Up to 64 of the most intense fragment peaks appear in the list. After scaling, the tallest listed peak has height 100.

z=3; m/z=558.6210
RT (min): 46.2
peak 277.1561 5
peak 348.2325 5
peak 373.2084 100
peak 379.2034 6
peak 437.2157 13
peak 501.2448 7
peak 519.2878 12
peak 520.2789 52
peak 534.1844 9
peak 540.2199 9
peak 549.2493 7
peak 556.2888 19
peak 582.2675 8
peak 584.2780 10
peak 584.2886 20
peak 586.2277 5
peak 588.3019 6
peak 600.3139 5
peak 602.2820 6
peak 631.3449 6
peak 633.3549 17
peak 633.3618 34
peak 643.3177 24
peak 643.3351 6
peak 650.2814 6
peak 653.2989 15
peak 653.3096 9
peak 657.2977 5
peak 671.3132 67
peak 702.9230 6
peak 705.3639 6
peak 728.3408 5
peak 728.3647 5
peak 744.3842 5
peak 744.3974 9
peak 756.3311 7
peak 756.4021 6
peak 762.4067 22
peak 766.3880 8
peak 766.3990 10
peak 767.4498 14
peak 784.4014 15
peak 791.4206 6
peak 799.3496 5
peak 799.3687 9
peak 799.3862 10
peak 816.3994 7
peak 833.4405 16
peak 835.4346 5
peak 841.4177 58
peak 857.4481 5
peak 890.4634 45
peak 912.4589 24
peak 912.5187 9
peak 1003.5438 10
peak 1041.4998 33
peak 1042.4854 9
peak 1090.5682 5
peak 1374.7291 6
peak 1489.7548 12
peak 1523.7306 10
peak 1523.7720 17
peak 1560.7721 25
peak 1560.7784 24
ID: IADHFSIGAELFPEK
How sure: 99%
Runners-up: none
Modifications: none | Explained intensity: 65% | Stretches of unproven order: D3-H4, P13-K15
Identified fragments:
373.2084 → y3+
520.2789 → y4+
633.3618 → y5+
762.4067 → y6+
833.4405 → y7+
890.4634 → y8+
1003.5438 → y9+
1090.5682 → y10+
1489.7548 → y13+
1560.7721 → y14+
437.2157 → b4+
584.2780 → b5+
671.3132 → b6+
784.4014 → b7+
841.4177 → b8+
912.4589 → b9+
1041.4998 → b10+
744.3974 → y6-H2O+
653.2989 → b6-H2O+
766.3880 → b7-H2O+
556.2888 → a5+
643.3177 → a6+
756.4021 → a7+

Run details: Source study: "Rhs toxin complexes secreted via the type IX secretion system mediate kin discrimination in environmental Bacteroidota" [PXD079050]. The biological material was derived from Chryseobacterium nematophagum. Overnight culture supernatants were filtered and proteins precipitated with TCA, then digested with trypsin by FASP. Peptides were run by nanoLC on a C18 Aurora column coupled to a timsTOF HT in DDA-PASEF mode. The sample: material: culture supernatant (secreted proteins); time: overnight culture; extract: TCA precipitation. Protease for the digest: trypsin. The mass spectrometer was timsTOF HT.